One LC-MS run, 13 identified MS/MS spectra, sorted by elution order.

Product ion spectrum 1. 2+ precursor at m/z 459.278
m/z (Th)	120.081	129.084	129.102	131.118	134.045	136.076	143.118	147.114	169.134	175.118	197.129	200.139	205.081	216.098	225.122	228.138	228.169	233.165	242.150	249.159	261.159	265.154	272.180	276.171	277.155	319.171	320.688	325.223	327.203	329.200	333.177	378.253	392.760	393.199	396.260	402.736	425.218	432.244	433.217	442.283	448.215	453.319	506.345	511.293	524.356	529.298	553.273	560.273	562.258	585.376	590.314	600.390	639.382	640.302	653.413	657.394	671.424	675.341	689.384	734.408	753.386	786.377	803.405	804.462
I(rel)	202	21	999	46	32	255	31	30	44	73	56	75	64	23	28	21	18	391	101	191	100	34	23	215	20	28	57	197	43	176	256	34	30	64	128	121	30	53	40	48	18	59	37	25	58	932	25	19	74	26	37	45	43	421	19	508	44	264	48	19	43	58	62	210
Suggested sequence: IFKPVKAD
Assignment confidence: confident, 99%
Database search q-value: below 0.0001
Annotated peaks: 134.045 is y1; 205.081 is y2; 333.177 is y3; 432.244 is y4; 529.298 is y5; 265.154 is y5++; 657.394 is y6; 329.200 is y6++; 804.462 is y7; 402.736 is y7++; 261.159 is b2; 585.376 is b5; 392.760 is b7++; 511.293 is y5-H2O; 639.382 is y6-H2O; 320.688 is y6-NH3++; 233.165 is a2; 169.134 is internal-PV-CO; 197.129 is internal-PV; 200.139 is internal-KA; 228.169 is internal-VK; 276.171 is internal-FK; 325.223 is internal-KPV; 396.260 is internal-PVKA; 453.319 is internal-KPVK; 120.081 is imm. F
Looks chimeric with: IQLNEGSR, charge 2, m/z 458.75; its peaks: 175.118 is y1; 242.150 is b2; 319.171 is y3; 448.215 is y4; 562.258 is y5; 675.341 is y6; 803.405 is y7

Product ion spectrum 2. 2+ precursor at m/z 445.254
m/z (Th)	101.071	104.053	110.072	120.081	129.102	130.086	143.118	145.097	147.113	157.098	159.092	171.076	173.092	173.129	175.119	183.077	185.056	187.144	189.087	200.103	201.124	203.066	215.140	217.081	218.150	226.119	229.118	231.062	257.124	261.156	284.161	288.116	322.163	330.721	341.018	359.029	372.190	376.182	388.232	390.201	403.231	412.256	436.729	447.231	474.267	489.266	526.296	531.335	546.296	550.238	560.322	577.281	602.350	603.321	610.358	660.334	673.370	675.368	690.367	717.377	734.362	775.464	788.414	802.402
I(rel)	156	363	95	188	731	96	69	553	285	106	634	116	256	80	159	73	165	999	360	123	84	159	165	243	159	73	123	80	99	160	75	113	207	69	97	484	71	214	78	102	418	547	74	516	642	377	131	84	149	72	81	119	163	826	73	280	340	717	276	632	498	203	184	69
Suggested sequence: TISVVENK
Assignment confidence: confident, 99%
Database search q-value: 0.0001
Annotated peaks: 147.113 is y1; 261.156 is y2; 390.201 is y3; 489.266 is y4; 675.368 is y6; 215.140 is b2; 129.102 is y1-H2O; 130.086 is y1-NH3; 372.190 is y3-H2O; 284.161 is b3-H2O; 187.144 is a2

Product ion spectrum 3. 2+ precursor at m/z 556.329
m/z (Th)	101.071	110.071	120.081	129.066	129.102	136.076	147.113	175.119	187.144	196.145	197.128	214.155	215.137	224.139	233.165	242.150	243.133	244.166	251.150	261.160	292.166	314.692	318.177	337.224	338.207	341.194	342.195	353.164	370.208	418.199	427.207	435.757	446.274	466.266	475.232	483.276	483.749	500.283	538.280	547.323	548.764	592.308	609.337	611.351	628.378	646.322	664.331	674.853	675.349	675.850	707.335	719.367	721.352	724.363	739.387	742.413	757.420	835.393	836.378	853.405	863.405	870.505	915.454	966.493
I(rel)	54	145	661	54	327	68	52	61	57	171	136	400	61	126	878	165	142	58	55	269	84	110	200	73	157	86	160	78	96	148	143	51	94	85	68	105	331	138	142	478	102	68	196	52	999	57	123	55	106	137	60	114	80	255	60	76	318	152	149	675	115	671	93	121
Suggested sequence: QILEPVERK
Assignment confidence: confident, 99%
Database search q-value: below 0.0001
Annotated peaks: 147.113 is y1; 628.378 is y5; 314.692 is y5++; 757.420 is y6; 870.505 is y7; 435.757 is y7++; 242.150 is b2; 483.276 is b8++; 129.102 is y1-H2O; 611.351 is y5-NH3; 370.208 is y6-H2O++; 224.139 is b2-H2O; 337.224 is b3-H2O; 338.207 is b3-NH3; 466.266 is b4-H2O; 101.071 is a1; 214.155 is a2; 547.323 is parent-H2O++
Looks chimeric with: FLEDYKKGN, charge 2, m/z 557.28; its peaks: 261.160 is b2; 318.177 is y3; 446.274 is y4; 609.337 is y5; 724.363 is y6; 853.405 is y7; 966.493 is y8

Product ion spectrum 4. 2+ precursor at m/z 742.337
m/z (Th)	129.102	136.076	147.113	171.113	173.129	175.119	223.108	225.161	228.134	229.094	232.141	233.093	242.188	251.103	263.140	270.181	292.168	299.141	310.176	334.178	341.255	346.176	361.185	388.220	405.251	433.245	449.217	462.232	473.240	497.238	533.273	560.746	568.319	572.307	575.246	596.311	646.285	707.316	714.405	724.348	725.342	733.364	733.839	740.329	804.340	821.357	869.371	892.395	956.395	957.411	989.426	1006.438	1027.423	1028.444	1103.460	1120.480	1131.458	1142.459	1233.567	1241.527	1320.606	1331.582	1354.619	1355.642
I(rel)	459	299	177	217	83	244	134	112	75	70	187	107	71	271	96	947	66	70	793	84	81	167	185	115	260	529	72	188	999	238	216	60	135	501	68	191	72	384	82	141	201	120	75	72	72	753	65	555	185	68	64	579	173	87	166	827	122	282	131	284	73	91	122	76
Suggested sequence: YSINNANC[+71.0371]ATGER
Assignment confidence: probable, 90%
Annotated peaks: 175.119 is y1; 361.185 is y3; 462.232 is y4; 533.273 is y5; 707.316 is y6; 821.357 is y7; 892.395 is y8; 1006.438 is y9; 1120.480 is y10; 560.746 is y10++; 1233.567 is y11; 1320.606 is y12; 251.103 is b2; 804.340 is y7-NH3; 989.426 is y9-NH3; 1103.460 is y10-NH3; 233.093 is b2-H2O; 346.176 is b3-H2O; 575.246 is b5-NH3; 646.285 is b6-NH3; 223.108 is a2; 136.076 is imm. Y

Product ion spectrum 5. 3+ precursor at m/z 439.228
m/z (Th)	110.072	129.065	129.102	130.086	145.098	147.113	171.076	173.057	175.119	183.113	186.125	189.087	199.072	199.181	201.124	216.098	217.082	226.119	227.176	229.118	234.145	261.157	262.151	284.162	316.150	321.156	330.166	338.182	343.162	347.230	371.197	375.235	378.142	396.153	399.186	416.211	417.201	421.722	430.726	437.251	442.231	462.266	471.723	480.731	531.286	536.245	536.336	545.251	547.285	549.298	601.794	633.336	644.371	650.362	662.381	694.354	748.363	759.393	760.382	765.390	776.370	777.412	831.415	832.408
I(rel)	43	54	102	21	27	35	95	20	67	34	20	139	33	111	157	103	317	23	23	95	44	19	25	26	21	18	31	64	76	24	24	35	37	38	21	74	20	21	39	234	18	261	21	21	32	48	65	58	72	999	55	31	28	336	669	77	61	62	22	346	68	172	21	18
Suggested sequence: LIEEHFGGATNK
Assignment confidence: probable, 90%
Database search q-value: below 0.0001
Annotated peaks: 147.113 is y1; 261.157 is y2; 547.285 is y6; 694.354 is y7; 831.415 is y8; 416.211 is y8++; 480.731 is y9++; 545.251 is y10++; 601.794 is y11++; 227.176 is b2; 129.102 is y1-H2O; 130.086 is y1-NH3; 471.723 is y9-H2O++; 536.245 is y10-H2O++; 199.181 is a2; 110.072 is imm. H
Looks chimeric with: TDISSLSR, charge 2, m/z 439.73; its peaks: 175.119 is y1; 217.082 is b2; 262.151 is y2; 330.166 is b3; 375.235 is y3; 417.201 is b4; 462.266 is y4; 549.298 is y5; 662.381 is y6; 777.412 is y7

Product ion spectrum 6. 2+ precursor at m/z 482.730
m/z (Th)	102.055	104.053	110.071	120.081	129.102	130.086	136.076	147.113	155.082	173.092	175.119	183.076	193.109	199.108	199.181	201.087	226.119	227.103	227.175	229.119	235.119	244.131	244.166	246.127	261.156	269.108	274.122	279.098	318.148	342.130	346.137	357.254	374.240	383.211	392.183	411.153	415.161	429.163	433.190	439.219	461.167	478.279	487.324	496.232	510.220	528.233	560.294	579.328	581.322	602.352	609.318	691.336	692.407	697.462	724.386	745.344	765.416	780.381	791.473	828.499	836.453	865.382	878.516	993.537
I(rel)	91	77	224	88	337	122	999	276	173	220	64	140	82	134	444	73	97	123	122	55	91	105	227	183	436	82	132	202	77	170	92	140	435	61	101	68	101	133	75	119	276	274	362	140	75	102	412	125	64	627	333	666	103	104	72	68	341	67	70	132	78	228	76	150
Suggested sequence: VC[+71.0371]MGAAWR
Assignment confidence: probable, 90%
Annotated peaks: 175.119 is y1; 560.294 is y5; 691.336 is y6; 865.382 is y7; 433.190 is y7++; 274.122 is b2; 246.127 is a2; 104.053 is imm. M
Looks chimeric with: LIPEDSVLTPHPK, charge 3, m/z 482.61; its peaks: 147.113 is y1; 227.175 is b2; 244.166 is y2; 478.279 is y4; 579.328 is y5; 692.407 is y6; 791.473 is y7; 878.516 is y8; 993.537 is y9

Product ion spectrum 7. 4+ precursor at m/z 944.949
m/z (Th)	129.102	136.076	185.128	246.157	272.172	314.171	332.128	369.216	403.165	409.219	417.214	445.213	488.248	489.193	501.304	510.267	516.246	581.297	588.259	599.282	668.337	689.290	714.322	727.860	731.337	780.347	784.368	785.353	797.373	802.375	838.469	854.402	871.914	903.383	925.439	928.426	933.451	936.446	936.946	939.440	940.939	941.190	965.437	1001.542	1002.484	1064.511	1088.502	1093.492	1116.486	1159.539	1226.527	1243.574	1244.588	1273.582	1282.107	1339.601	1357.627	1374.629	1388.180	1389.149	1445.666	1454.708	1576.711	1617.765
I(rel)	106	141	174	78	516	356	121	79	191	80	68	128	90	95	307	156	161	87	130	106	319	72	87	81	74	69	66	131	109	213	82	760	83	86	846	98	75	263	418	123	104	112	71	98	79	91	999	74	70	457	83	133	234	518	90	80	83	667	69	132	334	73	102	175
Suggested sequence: YMGHVSNNVGGVYENYKTYDQEGAVYTHVPKEK
Assignment confidence: probable, 90%
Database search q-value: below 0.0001
Annotated peaks: 501.304 is y4; 369.216 is y6++; 838.469 is y7; 1001.542 is y8; 1388.180 is y24++; 489.193 is b4; 588.259 is b5; 903.383 is b8; 1116.486 is b11; 129.102 is y1-H2O; 599.282 is b12-H2O++; 1088.502 is a11; 136.076 is imm. Y

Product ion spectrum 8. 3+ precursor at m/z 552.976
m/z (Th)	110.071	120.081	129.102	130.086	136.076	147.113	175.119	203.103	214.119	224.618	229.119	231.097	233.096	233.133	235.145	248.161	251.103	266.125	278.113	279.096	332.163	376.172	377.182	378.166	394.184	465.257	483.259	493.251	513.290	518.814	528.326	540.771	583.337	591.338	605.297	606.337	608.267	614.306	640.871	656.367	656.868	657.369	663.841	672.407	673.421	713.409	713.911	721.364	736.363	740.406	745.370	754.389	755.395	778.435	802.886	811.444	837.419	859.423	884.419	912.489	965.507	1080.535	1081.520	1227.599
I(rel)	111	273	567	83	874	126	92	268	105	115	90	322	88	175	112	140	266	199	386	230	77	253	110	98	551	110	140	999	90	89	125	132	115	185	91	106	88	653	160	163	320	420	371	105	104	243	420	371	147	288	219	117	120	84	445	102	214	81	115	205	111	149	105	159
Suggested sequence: YNVVGVITAPDKPAGR
Assignment confidence: confident, 99%
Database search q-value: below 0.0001
Annotated peaks: 175.119 is y1; 528.326 is y5; 740.406 is y7; 811.444 is y8; 912.489 is y9; 513.290 is y10++; 591.338 is y12++; 640.871 is y13++; 278.113 is b2; 377.182 is b3; 136.076 is imm. Y
Looks chimeric with: HQQVIDYVFDKTKDNMTK, charge 4, m/z 553.28; its peaks: 147.113 is y1; 248.161 is y2; 266.125 is b2; 394.184 is b3; 493.251 is b4; 606.337 is b5; 608.267 is y5; 721.364 is b6; 736.363 is y6; 837.419 is y7; 965.507 is y8; 1080.535 is y9; 1227.599 is y10

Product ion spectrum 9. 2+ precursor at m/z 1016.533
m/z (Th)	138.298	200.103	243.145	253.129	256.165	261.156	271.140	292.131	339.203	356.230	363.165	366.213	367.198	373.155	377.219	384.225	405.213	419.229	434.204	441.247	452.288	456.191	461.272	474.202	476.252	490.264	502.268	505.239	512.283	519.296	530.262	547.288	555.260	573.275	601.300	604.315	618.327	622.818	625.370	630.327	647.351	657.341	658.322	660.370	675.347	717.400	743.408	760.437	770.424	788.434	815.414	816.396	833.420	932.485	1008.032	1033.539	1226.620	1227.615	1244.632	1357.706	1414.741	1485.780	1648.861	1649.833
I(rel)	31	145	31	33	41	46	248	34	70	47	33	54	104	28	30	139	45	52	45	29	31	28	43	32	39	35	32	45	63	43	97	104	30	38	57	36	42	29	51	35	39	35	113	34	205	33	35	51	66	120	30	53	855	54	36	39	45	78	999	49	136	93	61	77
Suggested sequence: QAAIYAGIPNTVPC[+71.0371]TTVNK
Assignment confidence: probable, 90%
Annotated peaks: 261.156 is y2; 461.272 is y4; 833.420 is y7; 932.485 is y8; 1033.539 is y9; 1244.632 is y11; 622.818 is y11++; 1357.706 is y12; 1414.741 is y13; 1485.780 is y14; 200.103 is b2; 271.140 is b3; 384.225 is b4; 547.288 is b5; 618.327 is b6; 675.347 is b7; 788.434 is b8; 815.414 is y7-H2O; 816.396 is y7-NH3; 1226.620 is y11-H2O; 1227.615 is y11-NH3; 253.129 is b3-H2O; 366.213 is b4-H2O; 367.198 is b4-NH3; 530.262 is b5-NH3; 601.300 is b6-NH3; 657.341 is b7-H2O; 658.322 is b7-NH3; 770.424 is b8-H2O; 243.145 is a3; 356.230 is a4; 519.296 is a5; 647.351 is a7; 760.437 is a8; 256.165 is internal-AAI; 292.131 is internal-YAG; 339.203 is internal-AGIP; 373.155 is internal-PC[+71.0371]T; 405.213 is internal-IYAG; 419.229 is internal-AAIY; 474.202 is internal-PC[+71.0371]TT; 573.275 is internal-PC[+71.0371]TTV

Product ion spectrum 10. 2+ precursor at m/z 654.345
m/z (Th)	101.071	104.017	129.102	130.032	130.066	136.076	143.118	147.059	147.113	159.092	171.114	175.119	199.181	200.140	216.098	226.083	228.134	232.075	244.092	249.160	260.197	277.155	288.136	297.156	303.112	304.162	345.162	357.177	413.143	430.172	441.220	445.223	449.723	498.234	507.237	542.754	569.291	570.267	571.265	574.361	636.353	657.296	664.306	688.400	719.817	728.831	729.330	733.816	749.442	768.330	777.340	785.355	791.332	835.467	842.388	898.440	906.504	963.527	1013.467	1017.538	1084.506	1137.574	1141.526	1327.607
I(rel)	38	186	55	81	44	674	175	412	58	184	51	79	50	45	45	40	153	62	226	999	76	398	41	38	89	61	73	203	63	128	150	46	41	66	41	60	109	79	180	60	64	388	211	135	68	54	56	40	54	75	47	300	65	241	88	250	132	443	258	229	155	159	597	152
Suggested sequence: GLC[+71.0371]GAFNSNILK
Assignment confidence: probable, 90%
Annotated peaks: 147.113 is y1; 260.197 is y2; 574.361 is y5; 688.400 is y6; 835.467 is y7; 906.504 is y8; 963.527 is y9; 1137.574 is y10; 569.291 is y10++; 171.114 is b2; 345.162 is b3; 129.102 is y1-H2O; 143.118 is a2
Looks chimeric with: YIINEWGADLQSEHER, charge 3, m/z 653.98; its peaks: 175.119 is y1; 277.155 is b2; 304.162 is y2; 441.220 is y3; 570.267 is y4; 657.296 is y5; 785.355 is y6; 898.440 is y7; 1013.467 is y8; 1084.506 is y9; 1141.526 is y10; 1327.607 is y11

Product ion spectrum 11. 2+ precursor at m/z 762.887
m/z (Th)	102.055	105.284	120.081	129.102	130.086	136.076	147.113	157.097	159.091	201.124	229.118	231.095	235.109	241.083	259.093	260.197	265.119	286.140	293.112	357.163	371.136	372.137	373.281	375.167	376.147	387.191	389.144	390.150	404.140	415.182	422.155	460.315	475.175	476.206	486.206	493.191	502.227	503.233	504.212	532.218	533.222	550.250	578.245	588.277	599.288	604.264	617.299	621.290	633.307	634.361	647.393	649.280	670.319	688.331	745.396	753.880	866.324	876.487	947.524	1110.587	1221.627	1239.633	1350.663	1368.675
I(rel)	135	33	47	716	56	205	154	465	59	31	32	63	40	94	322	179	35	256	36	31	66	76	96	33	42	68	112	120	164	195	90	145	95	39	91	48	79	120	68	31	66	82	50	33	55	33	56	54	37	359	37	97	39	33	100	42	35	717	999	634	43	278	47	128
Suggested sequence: GVEEYAIEC[+71.0371]SILK
Assignment confidence: probable, 90%
Annotated peaks: 147.113 is y1; 260.197 is y2; 373.281 is y3; 460.315 is y4; 634.361 is y5; 876.487 is y7; 947.524 is y8; 1110.587 is y9; 1239.633 is y10; 1368.675 is y11; 157.097 is b2; 286.140 is b3; 415.182 is b4; 578.245 is b5; 649.280 is b6; 130.086 is y1-NH3; 745.396 is y6-H2O; 1221.627 is y10-H2O; 1350.663 is y11-H2O; 129.102 is a2; 387.191 is a4; 550.250 is a5; 621.290 is a6; 753.880 is parent-H2O++; 201.124 is internal-SI; 229.118 is internal-VE; 235.109 is internal-YA; 241.083 is internal-EE-H2O; 259.093 is internal-EE; 265.119 is internal-EY-CO; 293.112 is internal-EY; 375.167 is internal-C[+71.0371]SI; 422.155 is internal-EEY; 493.191 is internal-EEYA; 504.212 is internal-IEC[+71.0371]S; 102.055 is imm. E; 136.076 is imm. Y

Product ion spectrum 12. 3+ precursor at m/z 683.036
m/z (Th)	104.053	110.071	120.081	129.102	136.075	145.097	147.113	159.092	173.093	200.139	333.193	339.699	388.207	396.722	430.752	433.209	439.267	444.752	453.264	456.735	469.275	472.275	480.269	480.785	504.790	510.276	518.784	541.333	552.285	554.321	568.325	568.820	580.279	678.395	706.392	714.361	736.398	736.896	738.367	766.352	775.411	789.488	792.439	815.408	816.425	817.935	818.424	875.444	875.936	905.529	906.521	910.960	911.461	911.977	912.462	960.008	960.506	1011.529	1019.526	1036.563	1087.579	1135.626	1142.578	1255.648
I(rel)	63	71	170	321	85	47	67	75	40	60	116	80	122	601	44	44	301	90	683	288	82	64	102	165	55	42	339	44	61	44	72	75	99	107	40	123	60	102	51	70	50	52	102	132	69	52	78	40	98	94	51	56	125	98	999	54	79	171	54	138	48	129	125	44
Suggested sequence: KAILDHNLMVPTSFFWK
Assignment confidence: confident, 99%
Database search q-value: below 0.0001
Annotated peaks: 147.113 is y1; 333.193 is y2; 714.361 is y5; 815.408 is y6; 912.462 is y7; 456.735 is y7++; 1011.529 is y8; 1142.578 is y9; 1255.648 is y10; 960.008 is y16++; 200.139 is b2; 541.333 is b5; 678.395 is b6; 339.699 is b6++; 792.439 is b7; 396.722 is b7++; 905.529 is b8; 453.264 is b8++; 1036.563 is b9; 518.784 is b9++; 1135.626 is b10; 568.325 is b10++; 129.102 is y1-H2O; 775.411 is b7-NH3; 388.207 is b7-NH3++; 444.752 is b8-NH3++; 1019.526 is b9-NH3; 510.276 is b9-NH3++; 433.209 is internal-PTSF; 580.279 is internal-PTSFF; 766.352 is internal-PTSFFW; 104.053 is imm. M; 110.071 is imm. H; 120.081 is imm. F; 159.092 is imm. W; 960.506 is y16++ iso1

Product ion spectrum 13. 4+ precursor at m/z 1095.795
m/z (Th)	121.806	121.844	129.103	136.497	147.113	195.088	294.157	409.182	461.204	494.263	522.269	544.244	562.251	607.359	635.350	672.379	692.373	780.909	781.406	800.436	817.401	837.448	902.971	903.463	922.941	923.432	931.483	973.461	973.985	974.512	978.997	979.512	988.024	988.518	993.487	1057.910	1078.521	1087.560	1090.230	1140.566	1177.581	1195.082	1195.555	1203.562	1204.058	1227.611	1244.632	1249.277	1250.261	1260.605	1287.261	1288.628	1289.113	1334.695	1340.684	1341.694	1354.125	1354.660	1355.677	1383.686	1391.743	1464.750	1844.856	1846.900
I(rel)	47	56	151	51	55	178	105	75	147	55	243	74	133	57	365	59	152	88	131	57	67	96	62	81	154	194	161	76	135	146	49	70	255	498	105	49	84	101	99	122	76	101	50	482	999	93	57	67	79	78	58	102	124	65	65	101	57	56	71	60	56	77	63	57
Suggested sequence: GHVDLLGPASEVQKELMGIPSFETPDYSELFSEEKEMIK
Assignment confidence: probable, 90%
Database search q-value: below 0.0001
Annotated peaks: 147.113 is y1; 993.487 is y8; 1140.566 is y9; 1844.856 is y15; 922.941 is y15++; 973.461 is y16++; 1203.562 is y20++; 1288.628 is y22++; 1354.125 is y23++; 1249.277 is y33+++; 195.088 is b2; 294.157 is b3; 409.182 is b4; 522.269 is b5; 635.350 is b6; 692.373 is b7; 780.909 is b15++; 837.448 is b16++; 902.971 is b17++; 931.483 is b18++; 988.024 is b19++; 129.103 is y1-H2O; 979.512 is b19-NH3++; 607.359 is a6; 461.204 is internal-PSFE; 562.251 is internal-PSFET; 781.406 is b15++ iso1; 988.518 is b19++ iso1; 1204.058 is y20++ iso1

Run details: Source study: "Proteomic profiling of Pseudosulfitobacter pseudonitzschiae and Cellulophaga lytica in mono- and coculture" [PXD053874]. Organisms in this study: Cellulophaga lytica and Pseudosulfitobacter pseudonitzschiae. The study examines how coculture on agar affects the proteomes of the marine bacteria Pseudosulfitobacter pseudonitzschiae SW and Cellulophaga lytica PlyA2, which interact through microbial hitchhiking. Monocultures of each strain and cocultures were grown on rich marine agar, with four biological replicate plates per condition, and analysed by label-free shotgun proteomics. The sample: material: cells from agar colonies; medium: RMAR agar (1.2% agar). Protein cleavage by trypsin. Precursors were fragmented using HCD; instrument: Orbitrap Exploris 480.